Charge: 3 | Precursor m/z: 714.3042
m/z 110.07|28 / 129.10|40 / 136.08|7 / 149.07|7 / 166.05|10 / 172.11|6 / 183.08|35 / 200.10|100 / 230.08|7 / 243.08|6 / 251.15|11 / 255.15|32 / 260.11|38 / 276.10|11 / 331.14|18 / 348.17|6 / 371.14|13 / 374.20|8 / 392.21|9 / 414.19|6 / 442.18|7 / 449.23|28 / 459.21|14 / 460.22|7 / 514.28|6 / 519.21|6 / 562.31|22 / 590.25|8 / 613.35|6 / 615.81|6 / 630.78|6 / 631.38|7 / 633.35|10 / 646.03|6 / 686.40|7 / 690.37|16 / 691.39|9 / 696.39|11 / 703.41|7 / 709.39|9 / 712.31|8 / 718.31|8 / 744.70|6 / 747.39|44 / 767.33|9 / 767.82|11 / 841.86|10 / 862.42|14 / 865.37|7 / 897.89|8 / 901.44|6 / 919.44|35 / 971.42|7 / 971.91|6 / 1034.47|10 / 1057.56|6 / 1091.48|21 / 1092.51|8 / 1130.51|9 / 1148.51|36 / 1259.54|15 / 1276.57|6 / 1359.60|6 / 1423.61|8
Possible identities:
  AQMQMQM[Oxidation]QGGDGDGGALGHHV [99%]
Theoretical neutral mass: 2139.8884 Da | Precursor error: +1.1 ppm | Explained intensity: 73% | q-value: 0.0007 | Protein's organism: Homo sapiens | Measured neutral mass: 2139.891 Da | Order not shown by the fragments: A1-Q2, H20-V21
Fragment matches:
110.07 → imm(H)
172.11 → a_2
183.08 → b_2-NH3
200.10 → b_2
230.08 → int(GGD)
255.15 → y_2
260.11 → int(QM)
276.10 → int(QM[Oxidation])
331.14 → b_3
374.20 → y_8++
392.21 → y_3
442.18 → b_4-NH3
449.23 → y_4
459.21 → b_4
460.22 → y_10++
519.21 → int(QMQM)
562.31 → y_5
590.25 → b_5
633.35 → y_6
690.37 → y_7
712.31 → y_15++
718.31 → b_6
747.39 → y_8
767.33 → y_16-H2O++
767.82 → y_16-NH3++
841.86 → y_17++
862.42 → y_9
901.44 → y_10-H2O
919.44 → y_10
1034.47 → y_11
1091.48 → y_12
1130.51 → y_13-H2O
1148.51 → y_13
1259.54 → y_14-NH3
1276.57 → y_14
1423.61 → y_15

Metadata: The study's record names Escherichia coli and Homo sapiens. Sample conditions: strain: A549; material: cells. Protease: none. For these measurements the instrument was Orbitrap Exploris 480 and fragmentation was done by HCD.